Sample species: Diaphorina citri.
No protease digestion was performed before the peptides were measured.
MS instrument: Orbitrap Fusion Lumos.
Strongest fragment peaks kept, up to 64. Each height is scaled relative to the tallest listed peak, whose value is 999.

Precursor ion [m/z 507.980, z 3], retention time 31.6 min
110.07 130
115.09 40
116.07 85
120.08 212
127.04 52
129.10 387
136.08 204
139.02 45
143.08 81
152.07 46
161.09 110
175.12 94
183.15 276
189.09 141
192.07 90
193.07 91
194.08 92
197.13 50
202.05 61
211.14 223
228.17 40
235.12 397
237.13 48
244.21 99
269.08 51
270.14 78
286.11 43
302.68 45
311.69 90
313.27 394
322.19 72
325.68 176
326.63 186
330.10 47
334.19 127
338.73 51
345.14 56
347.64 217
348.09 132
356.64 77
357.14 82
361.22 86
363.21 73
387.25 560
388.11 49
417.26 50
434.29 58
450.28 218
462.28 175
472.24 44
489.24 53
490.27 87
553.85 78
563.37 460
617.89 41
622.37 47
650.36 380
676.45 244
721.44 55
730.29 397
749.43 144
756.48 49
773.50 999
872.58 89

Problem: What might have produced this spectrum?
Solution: STVKPHVPLIKFR
Posterior probability: 99%

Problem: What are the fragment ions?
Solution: 175.12 y1, 322.19 y2, 450.28 y3, 563.37 y4, 676.45 y5, 338.73 y5++, 773.50 y6, 387.25 y6++, 872.58 y7, 553.85 y9++, 617.89 y10++, 189.09 b2, 650.36 b6, 325.68 b6++, 749.43 b7, 756.48 y6-NH3, 270.14 b3-H2O, 161.09 a2, 622.37 a6, 183.15 int. PL-CO, 197.13 int. VP, 211.14 int. PL, 228.17 int. VK, 235.12 int. PH, 237.13 int. HV, 334.19 int. PHV, 363.21 int. KPH, 462.28 int. VKPH, 110.07 immonium H, 120.08 immonium F

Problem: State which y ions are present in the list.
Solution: y1, y2, y3, y4, y5, y6, y7, y9 and y10.

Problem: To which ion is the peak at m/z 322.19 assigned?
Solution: The peak at m/z 322.19 comes from y2, that is, the last 2 residues (FR), charge 1+.